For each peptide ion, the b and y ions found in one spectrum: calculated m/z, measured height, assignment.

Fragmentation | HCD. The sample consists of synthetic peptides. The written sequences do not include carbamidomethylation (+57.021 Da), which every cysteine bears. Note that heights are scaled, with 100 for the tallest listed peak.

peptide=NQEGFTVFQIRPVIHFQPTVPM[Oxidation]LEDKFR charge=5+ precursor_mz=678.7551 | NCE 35
175.119 22 y1
225.645 6 y3++
243.109 71 b2
283.158 5 y4++
322.187 11 y2
347.680 2 y5++
372.151 18 b3
404.222 9 y6++
429.173 3 b4
450.282 36 y3
477.739 5 y7++
526.266 100 y8++
565.309 37 y4
575.800 7 y9++
626.324 2 y10++
658.349 2 y16+++
674.850 33 y11++
694.352 39 y5
780.428 3 y19+++
807.436 39 y6
812.414 5 y13++
872.137 11 y21+++
905.160 4 y22+++
938.842 6 y23+++
954.471 7 y7
1051.524 45 y8
1348.693 14 y11
1348.704 14 b23++

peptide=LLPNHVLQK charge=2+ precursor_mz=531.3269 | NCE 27
147.113 13 y1
227.175 11 b2
275.171 1 y2
388.255 2 y3
418.243 100 y7++
474.785 7 y8++
624.383 3 y5
738.426 2 y6
835.478 48 y7
915.541 2 b8

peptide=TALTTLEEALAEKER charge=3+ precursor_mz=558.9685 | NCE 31
173.092 69 b2
175.119 9 y1
286.176 15 b3
304.162 3 y2
387.224 3 b4
408.732 3 y7++
432.257 7 y3
473.254 4 y8++
537.775 16 y9++
561.299 11 y4
594.317 29 y10++
632.336 44 y5
644.841 59 y11++
686.372 10 b13++
695.365 100 y12++
745.420 21 y6
751.907 74 y13++
787.425 16 y14++
816.457 15 y7
945.500 17 y8
1074.543 15 y9
1187.627 6 y10
1288.674 4 y11

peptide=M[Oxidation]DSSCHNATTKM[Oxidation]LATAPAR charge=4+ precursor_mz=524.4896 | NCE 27
172.108 14 y3++
175.119 8 y1
258.150 6 y5++
263.070 27 b2
343.209 95 y3
367.615 11 b6++
414.246 42 y4
423.729 19 y8++
424.637 13 b7++
487.776 7 y9++
515.294 100 y5
527.555 16 b14+++
553.608 8 y15+++
582.619 25 y16+++
586.331 62 y6
588.824 21 y11++
611.630 66 y17+++
617.267 9 b17+++
624.342 26 y12++
625.250 7 b11++
649.972 58 y18+++
681.364 25 y13++
699.415 41 y7
790.829 7 b14++
846.450 10 y8